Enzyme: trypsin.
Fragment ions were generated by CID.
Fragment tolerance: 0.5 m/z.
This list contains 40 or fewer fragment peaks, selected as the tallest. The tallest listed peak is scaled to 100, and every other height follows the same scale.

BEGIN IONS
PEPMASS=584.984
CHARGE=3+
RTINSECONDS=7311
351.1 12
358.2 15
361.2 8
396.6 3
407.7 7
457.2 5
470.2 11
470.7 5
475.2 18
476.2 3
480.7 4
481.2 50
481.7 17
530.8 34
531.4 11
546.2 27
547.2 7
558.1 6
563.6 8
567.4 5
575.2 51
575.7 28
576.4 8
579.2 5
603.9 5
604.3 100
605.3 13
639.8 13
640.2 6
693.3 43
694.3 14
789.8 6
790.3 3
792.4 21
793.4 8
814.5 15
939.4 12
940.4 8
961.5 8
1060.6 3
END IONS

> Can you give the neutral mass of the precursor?
The m/z less the proton mass (1.00728), all multiplied by 3, is 1751.930 Da.

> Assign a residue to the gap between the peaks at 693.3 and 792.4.
The distance between the peaks is 99.1, which fits the residue mass of valine (V), 99.1.

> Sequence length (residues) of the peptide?
Residue count: 12.

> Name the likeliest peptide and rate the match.
1. (tmtpro)-EGLPLM(ox)VFANWR - secure

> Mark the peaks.
b4(2+) at 351.1 | y2 at 361.2 | y6(2+) at 396.6 | y3-H2O at 457.2 | y7(2+) at 470.2 | y3 at 475.2 | y3 13C at 476.2 | b6(2+) at 481.2 | b7(2+) at 530.8 | y4 at 546.2 | y4 13C at 547.2 | y9(2+) at 575.2 | b3 or b8(2+) at 604.3 | b9(2+) at 639.8 | y5 at 693.3 | y5 13C at 694.3 | b11(2+) at 789.8 | y6 at 792.4 | y6 13C at 793.4 | b5 at 814.5 | y7 at 939.4 | y7 13C at 940.4 | b6 at 961.5 | b7 at 1060.6